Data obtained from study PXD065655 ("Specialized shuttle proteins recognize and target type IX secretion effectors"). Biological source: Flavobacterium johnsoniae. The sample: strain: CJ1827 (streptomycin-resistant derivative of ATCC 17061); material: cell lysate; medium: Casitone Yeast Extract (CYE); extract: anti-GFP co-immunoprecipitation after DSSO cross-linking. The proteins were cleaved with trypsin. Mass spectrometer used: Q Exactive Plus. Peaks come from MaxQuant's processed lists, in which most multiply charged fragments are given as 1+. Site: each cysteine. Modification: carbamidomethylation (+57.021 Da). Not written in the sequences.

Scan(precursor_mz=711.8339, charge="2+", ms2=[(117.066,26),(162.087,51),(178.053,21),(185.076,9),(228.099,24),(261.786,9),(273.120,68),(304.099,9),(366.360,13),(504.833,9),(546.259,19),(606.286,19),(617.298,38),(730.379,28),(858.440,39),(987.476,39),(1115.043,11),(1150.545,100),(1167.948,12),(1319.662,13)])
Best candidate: NSALTSINCSNNK
Confidence: 0.60
Alternatives: other, probability 0.40
Observed mass: 1421.653 Da
Ion assignments: 273.120 (b3) | 1150.545 (y10)